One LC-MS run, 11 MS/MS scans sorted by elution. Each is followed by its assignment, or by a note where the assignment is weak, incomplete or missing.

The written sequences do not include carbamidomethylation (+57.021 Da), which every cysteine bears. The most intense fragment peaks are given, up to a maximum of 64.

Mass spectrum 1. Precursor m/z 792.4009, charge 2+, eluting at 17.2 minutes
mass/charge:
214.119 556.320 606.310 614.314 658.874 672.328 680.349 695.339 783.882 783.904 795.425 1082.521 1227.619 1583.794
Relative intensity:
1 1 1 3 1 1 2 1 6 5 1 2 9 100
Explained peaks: prec (1583.794) | y10 (1227.619) | prec-NH3 2+ (783.882) | y10 2+ (614.314) | y5 (680.349) | y9-NH3 (1082.521) | b6 (556.320)
Shortlist:
1. AAVDKAGQYAYRDR, low

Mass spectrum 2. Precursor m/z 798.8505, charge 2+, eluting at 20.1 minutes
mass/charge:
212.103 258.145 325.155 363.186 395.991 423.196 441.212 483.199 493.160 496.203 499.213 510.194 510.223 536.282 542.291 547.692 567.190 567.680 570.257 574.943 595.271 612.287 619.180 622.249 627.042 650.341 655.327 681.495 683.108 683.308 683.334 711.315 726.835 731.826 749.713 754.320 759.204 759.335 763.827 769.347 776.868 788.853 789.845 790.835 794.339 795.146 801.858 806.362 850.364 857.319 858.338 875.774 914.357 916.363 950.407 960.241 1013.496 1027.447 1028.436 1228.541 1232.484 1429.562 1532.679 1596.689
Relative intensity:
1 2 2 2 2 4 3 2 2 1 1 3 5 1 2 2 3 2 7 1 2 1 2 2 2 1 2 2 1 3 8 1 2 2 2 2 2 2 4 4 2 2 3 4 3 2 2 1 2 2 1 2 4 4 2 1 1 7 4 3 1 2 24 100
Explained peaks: prec (1596.689) | b7 (683.334) | y9 (1027.447) | b6 (570.257) | y4 (510.223) | y8 (914.357) | b5-H2O (423.196) | prec-H2O 2+ (789.845) | b5 (441.212) | y2-H2O (258.145) | y8-CH4SO (850.364) | y14-H2O 2+ (754.320) | y3 (363.186) | y5-NH3 (622.249)
Shortlist:
1. APNSAELGM(+15.99)AEM(+15.99)SEK, fairly high

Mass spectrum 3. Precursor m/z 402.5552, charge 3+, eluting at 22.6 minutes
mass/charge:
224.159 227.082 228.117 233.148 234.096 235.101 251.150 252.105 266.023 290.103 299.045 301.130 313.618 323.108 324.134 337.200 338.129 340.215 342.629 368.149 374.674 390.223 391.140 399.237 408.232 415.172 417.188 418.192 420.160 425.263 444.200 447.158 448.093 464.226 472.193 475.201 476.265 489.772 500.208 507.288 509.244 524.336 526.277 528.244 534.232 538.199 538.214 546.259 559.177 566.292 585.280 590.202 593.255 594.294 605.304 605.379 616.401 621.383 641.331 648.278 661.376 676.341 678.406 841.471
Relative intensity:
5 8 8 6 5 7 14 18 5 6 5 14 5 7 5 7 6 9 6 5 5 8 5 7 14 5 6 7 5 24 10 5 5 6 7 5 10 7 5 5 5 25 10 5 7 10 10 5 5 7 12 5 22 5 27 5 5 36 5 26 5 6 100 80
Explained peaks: y6 (678.406) | y7 (841.471) | y5 (621.383) | y4 (524.336) | y3 (425.263) | int. HL (251.150) | int. HY (301.130) | y3-NH3 (408.232) | b6 (585.280) | y8 2+ (489.772) | int. GGHY (415.172) | y6-NH3 (661.376)
Shortlist:
1. IGGHYGPVHLR, high

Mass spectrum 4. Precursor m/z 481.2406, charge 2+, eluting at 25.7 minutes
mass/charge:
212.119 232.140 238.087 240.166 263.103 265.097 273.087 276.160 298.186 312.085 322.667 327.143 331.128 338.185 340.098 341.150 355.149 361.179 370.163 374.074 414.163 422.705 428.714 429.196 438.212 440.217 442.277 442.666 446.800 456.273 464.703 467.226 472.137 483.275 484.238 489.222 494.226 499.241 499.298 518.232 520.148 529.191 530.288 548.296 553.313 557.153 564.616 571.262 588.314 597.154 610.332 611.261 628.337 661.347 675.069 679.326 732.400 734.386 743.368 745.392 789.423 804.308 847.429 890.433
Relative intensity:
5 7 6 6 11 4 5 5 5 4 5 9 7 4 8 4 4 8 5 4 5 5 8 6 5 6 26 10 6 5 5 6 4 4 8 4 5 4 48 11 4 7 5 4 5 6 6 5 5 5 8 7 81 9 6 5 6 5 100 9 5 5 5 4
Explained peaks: y7 (743.368) | y6 (628.337) | y5 (499.298) | y4 (442.277) | int. FD (263.103) | y6-H2O (610.332) | y2 (232.140) | y8 (890.433)
Shortlist:
1. AFDEGPIGR, high

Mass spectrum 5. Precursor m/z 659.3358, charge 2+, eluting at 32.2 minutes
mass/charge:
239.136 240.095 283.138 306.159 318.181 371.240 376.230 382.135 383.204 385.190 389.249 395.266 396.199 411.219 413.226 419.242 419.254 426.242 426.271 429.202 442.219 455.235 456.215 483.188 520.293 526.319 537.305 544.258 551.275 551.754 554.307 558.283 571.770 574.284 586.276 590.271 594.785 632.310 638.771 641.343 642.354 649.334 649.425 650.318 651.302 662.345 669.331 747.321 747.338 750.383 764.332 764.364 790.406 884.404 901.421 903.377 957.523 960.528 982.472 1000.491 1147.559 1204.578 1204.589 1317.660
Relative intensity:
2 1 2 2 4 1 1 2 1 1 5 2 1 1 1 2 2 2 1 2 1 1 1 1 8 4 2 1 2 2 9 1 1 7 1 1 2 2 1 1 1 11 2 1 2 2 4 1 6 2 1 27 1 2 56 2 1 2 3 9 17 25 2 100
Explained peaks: prec (1317.660) | y7 (901.421) | y6 (764.364) | y10 (1204.578) | y9 (1147.559) | y5 (649.334) | y8 (1000.491) | b5 (554.307) | y4 (520.293) | y9 2+ (574.284) | y6-NH3 (747.338) | b3 (318.181) | b6 (669.331) | y8-H2O (982.472) | y7-NH3 (884.404) | y2 (306.159) | y3 (419.242) | y5-NH3 (632.310) | int. HDE (382.135) | a6 (641.343)
Shortlist:
1. LGFVHDETIMR, high

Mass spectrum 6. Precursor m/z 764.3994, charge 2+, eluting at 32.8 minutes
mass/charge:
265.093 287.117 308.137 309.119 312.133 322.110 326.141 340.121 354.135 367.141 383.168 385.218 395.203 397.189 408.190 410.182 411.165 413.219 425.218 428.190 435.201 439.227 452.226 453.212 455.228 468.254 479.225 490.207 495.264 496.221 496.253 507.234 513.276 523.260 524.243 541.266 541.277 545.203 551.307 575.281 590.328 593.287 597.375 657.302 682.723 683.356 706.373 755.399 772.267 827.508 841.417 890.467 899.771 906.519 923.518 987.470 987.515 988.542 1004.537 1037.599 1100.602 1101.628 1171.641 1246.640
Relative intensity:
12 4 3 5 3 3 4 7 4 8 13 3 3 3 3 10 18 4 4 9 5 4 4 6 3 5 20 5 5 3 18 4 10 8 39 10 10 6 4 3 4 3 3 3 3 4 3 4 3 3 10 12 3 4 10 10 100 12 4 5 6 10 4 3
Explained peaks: y9 (987.515) | b7-NH3 (524.243) | b6-NH3 (411.165) | y8 (890.467) | a7 (513.276) | b7 (541.277) | y9-CH4SO (923.518) | b6-H2O (410.182) | b6 (428.190) | b7-H2O (523.260) | b5-NH3 (340.121) | y10 (1100.602) | y11 (1171.641) | prec-H2O 2+ (755.399) | b14-CH4SO (1246.640)
Shortlist:
1. GANGGALPPDM(+15.99)SLLAK, fairly high

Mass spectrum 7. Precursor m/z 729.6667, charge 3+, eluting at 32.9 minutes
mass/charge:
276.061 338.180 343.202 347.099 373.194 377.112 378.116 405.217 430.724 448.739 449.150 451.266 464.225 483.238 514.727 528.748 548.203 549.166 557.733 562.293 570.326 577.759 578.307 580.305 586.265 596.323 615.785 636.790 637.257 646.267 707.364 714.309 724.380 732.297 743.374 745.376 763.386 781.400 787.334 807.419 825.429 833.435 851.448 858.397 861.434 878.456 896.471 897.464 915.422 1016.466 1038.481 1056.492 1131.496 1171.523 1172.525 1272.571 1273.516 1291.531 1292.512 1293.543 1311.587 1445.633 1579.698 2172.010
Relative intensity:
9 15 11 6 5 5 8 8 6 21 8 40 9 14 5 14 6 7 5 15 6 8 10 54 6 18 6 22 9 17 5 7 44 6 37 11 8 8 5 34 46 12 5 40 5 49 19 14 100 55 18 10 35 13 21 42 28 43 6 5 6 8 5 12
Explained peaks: y7 (915.422) | y8 (1016.466) | y4 (580.305) | b8-H2O (878.456) | b7 (825.429) | b6 (724.380) | y10 (1291.531) | b11 (1272.571) | y6 (858.397) | y3 (451.266) | y5 (743.374) | y9 (1131.496) | b7-H2O (807.419) | y10-H2O (1273.516) | b11 2+ (636.790) | b8 2+ (448.739) | b8 (896.471) | b5 (596.323) | b9-H2O (1038.481) | y10 2+ (646.267) | y2 (338.180) | y4-H2O (562.293) | b4 (483.238) | b9 2+ (528.748) | b10 (1171.523) | b9 (1056.492) | b5-H2O (578.307) | y10-H2O 2+ (637.257) | b10-NH3 2+ (577.759) | b13-NH3 2+ (714.309) | b10 2+ (586.265) | b12-H2O (1311.587) | int. ACD (347.099) | int. CDT (377.112) | y9-NH3 2+ (557.733) | y13-H2O 2+ (787.334)
Shortlist:
1. LMHTLQTACDTGDYELYR, high

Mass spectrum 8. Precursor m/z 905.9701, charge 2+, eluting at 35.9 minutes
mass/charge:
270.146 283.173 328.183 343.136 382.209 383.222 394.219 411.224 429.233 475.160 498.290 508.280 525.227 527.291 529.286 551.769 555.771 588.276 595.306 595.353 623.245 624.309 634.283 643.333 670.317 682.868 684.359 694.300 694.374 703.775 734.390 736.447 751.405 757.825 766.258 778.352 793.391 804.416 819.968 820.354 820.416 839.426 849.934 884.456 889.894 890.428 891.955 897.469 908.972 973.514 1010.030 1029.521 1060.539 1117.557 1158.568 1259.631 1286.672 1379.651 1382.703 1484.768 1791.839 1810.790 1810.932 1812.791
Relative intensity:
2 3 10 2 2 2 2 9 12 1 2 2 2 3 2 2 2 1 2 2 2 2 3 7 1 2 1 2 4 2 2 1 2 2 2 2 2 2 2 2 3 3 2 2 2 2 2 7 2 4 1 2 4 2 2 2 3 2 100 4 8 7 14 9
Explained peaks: y14 (1382.703) | prec (1810.932) | b4 (429.233) | b3 (328.183) | b4-H2O (411.224) | y13 2+ (643.333) | y9 (973.514) | b7 (694.374) | y10 (1060.539) | b9-H2O (820.416) | y11 (1117.557) | b5-H2O (508.280) | b8 (751.405)
Shortlist:
1. LDVTPPAGSPTGQWASVK, fairly high

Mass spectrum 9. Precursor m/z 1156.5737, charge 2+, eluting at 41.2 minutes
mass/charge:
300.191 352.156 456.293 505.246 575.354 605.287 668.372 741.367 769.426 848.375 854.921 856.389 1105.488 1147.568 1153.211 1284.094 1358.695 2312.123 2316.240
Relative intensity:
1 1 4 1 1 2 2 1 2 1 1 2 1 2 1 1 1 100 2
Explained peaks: prec (2312.123) | y4 (456.293) | y6 (668.372) | y7 (769.426) | prec-H2O 2+ (1147.568) | b7 (856.389) | y15 2+ (854.921) | b6 (741.367)
Shortlist:
1. FLDEVHDVSLDCLTPDPALR, fairly high

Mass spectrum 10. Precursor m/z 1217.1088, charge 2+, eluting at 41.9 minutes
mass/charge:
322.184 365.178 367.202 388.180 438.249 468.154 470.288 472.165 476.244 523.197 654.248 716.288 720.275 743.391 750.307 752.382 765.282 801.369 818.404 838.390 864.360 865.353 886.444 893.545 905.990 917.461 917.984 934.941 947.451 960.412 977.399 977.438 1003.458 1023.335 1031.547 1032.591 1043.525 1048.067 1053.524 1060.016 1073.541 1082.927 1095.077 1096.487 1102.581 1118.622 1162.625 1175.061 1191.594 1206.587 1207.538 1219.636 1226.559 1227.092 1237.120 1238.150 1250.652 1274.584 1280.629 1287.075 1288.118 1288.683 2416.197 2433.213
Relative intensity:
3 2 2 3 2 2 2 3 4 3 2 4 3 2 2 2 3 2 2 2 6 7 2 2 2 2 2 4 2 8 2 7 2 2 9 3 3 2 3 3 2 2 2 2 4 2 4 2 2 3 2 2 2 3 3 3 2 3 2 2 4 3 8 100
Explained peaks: prec (2433.213) | y12 (1031.547) | b8-NH3 (960.412) | b8 (977.438) | b7 (864.360) | y5 (476.244) | y13 (1102.581) | b6 (765.282) | y15 (1288.683)
Shortlist:
1. MDFENQVIPASVAGGVGATLTNGGK, fairly high

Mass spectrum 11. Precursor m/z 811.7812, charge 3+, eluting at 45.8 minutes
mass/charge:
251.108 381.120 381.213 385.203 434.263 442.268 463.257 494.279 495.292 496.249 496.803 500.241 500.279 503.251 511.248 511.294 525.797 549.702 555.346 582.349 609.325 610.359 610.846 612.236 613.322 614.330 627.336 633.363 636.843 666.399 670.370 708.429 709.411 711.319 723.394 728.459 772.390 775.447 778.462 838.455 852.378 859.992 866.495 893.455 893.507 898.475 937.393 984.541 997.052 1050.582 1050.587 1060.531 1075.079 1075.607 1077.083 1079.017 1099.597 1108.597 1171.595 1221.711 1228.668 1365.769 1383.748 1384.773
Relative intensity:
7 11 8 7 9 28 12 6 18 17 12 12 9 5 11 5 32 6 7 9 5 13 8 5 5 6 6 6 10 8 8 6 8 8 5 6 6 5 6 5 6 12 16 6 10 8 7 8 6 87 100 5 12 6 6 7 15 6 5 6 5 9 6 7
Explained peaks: y10 (1050.582) | y10 2+ (525.797) | y4 (442.268) | b5 (495.292) | y8 (866.495) | y20 2+ (1075.079) | b9 (893.507) | int. PSPV (381.213) | y6 (670.370) | y5 (555.346) | b13 (1383.748) | b7 (723.394) | int. PSPVDI (609.325)
Shortlist:
1. GVQPLLDAVVDYLPSPVDIPPTK, fairly high

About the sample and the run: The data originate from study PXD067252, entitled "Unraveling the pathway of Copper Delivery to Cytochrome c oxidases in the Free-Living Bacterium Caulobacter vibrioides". The sample material stems from Caulobacter vibrioides NA1000. Experimental condition: strain: NA1000; material: whole cells. Proteins were subjected to digestion with trypsin. The instrument was timsTOF Pro.